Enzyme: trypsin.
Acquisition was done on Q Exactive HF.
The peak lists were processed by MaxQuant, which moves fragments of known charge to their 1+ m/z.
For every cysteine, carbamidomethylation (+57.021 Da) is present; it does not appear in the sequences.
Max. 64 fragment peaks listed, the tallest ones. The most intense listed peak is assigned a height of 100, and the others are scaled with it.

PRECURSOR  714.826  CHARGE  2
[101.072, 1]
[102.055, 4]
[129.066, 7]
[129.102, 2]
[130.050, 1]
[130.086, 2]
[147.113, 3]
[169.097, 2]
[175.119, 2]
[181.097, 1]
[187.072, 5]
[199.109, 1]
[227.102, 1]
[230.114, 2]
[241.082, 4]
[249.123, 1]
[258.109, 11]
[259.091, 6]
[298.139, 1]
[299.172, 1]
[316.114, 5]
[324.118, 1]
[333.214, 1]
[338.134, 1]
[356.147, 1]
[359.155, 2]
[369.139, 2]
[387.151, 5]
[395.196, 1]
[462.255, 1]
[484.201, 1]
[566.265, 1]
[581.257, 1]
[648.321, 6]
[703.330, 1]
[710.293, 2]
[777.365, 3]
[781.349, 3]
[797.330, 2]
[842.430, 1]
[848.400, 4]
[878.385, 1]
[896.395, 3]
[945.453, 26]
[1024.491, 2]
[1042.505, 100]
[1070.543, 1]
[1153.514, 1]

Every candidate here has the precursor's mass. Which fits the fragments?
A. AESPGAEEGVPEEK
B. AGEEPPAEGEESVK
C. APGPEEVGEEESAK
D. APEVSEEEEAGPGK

Answer B: AGEEPPAEGEESVK.

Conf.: high, 99%
Ions assigned: 101.072 = a2, 102.055 = Imm-E, 129.066 = b2, 129.102 = y1-H2O, 130.086 = y1-NH3, 147.113 = y1, 169.097 = internal PA, 187.072 = internal GE, 199.109 = internal EP-CO, 227.102 = internal EP, 230.114 = a3, 241.082 = internal EE-H2O, 258.109 = b3, 259.091 = internal EE, 298.139 = internal PAE, 316.114 = internal GEE, 333.214 = y3, 338.134 = internal EEP-H2O, 356.147 = internal EEP, 359.155 = a4, 369.139 = b4-H2O, 387.151 = b4, 395.196 = internal EPPA, 462.255 = y4, 484.201 = b5, 581.257 = b6, 648.321 = y6, 777.365 = y7, 848.400 = y8, 945.453 = y9, 1024.491 = y10-H2O, 1042.505 = y10